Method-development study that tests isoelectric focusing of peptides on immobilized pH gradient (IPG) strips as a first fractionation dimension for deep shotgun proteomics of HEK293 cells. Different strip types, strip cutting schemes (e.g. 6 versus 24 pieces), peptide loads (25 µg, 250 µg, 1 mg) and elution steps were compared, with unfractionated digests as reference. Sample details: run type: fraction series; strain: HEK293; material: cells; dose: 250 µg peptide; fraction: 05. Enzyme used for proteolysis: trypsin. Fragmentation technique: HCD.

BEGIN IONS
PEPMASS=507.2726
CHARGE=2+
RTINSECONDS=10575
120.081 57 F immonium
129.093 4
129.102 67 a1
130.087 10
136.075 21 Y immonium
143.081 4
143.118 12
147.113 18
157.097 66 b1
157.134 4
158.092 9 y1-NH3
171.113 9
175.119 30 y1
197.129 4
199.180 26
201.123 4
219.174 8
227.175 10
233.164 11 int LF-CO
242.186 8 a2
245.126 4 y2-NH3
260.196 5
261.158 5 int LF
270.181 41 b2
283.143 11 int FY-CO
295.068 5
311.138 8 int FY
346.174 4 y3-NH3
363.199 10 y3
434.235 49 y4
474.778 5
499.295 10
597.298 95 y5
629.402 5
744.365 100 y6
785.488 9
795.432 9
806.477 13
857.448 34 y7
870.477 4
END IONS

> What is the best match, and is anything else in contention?
[Carbamyl]-LLFYATSR (confidence 0.99)

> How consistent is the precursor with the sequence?
The computed m/z is 507.2744; the error is therefore -3.5 ppm.

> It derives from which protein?
Zinc finger CCCH-type antiviral protein 1 (ZC3HAV1, Q7Z2W4), residues 784 to 791.